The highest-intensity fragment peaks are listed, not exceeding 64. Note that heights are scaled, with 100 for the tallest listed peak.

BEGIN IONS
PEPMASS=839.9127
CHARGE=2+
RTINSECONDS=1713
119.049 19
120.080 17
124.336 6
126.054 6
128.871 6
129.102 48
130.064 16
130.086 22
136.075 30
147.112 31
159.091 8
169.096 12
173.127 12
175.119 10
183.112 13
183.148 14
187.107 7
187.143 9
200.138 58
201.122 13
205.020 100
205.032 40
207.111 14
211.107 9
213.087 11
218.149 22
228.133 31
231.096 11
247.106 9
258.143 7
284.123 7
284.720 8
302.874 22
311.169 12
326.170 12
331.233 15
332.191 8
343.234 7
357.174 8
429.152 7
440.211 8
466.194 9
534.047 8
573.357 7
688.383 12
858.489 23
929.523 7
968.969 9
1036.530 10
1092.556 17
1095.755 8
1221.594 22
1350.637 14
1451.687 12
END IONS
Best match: NLTEEM(+31.99)AGLDEIIAK
Confidence: 0.90
Other candidates: none close
PTMs: dioxidation on M6
Precursor mass error: -1.4 ppm
Intensity explained: 44%
Bond coverage: 11 of 14
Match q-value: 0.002
From protein: Myosin-6 (Myh6, Q02566)
Species: Mus musculus
Precursor neutral mass: 1677.811 Da
Marked peaks:
a_2 200.138
y_1-H2O 129.102
b_2 228.133
y_1 147.112
y_8 858.489
y_2 218.149
y_1-NH3 130.086
y_11 1221.594
y_10 1092.556
y_3 331.233
y_12 1350.637
y_2-NH3 201.122
b_3-H2O 311.169
y_13 1451.687
y_6 688.383
b_2-NH3 211.107
internal-AGLD 357.174
b_4-H2O 440.211
y_9 929.523
y_5 573.357

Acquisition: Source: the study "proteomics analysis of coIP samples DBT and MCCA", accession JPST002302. The origin of the sample is Mus musculus. Recorded for this sample: genotype: wild type; treatment: anti-DBT antibody pull-down. Digestion of the proteins employed trypsin. The spectra come from Q Exactive, and fragmentation was by HCD.